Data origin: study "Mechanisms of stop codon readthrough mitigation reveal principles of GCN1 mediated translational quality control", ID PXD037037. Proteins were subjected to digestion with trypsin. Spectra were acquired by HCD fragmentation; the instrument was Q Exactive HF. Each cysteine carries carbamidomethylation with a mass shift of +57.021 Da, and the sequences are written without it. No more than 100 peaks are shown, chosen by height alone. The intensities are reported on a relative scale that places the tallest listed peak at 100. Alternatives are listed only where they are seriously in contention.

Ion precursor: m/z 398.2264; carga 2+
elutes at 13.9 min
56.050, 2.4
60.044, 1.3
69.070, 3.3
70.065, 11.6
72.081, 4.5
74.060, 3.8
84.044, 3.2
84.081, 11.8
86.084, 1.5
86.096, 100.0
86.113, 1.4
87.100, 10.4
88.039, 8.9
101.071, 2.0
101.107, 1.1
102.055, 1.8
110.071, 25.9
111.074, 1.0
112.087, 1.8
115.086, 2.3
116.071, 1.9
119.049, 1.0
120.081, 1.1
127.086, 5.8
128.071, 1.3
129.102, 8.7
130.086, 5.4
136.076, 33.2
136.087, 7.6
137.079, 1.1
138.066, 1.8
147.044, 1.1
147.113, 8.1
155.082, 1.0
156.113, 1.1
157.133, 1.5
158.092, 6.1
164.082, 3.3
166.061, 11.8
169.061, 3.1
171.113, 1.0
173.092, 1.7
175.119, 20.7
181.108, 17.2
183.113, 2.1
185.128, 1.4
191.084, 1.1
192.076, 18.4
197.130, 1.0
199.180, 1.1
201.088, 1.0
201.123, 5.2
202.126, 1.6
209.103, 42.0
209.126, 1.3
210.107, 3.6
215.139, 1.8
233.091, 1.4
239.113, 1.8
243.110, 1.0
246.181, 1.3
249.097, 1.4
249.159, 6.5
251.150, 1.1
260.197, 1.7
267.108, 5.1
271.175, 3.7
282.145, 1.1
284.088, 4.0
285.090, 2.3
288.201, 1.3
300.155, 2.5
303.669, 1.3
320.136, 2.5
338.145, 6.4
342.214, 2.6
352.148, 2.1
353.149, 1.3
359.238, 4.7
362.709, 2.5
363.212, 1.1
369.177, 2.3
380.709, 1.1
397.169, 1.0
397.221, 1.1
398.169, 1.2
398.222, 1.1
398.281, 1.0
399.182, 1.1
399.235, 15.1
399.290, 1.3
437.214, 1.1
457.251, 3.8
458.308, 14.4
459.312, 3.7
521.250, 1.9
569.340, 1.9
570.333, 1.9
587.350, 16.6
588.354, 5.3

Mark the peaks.
72.081 [imm. V], 84.044 [imm. E-H2O], 86.096 [imm. L/I], 87.100 [imm. L/I isotope], 102.055 [imm. E], 110.071 [imm. H], 111.074 [imm. H isotope], 112.087 [imm. R-NH3], 157.133 [int(AL-CO)], 158.092 [y1-NH3], 171.113 [int(VA)], 175.119 [y1], 181.108 [a2], 185.128 [int(AL)], 209.103 [b2], 210.107 [b2 isotope], 239.113 [int(HE-CO)], 249.097 [int(HE-H2O)], 267.108 [int(HE)], 271.175 [y2-NH3], 282.145 [int(EVA-H2O)], 288.201 [y2], 300.155 [int(EVA)], 320.136 [b3-H2O], 338.145 [b3], 342.214 [y3-NH3], 359.238 [y3], 362.709 [y6++], 363.212 [y6++ isotope], 437.214 [b4], 458.308 [y4], 459.312 [y4 isotope], 569.340 [y5-H2O], 587.350 [y5], 588.354 [y5 isotope]

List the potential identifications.
AHEVALR (confident)

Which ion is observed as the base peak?
The ion observed at m/z 86.096 is imm. L/I. It represents the immonium ion of leucine or isoleucine.

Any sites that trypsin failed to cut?
Missed cleavages: none.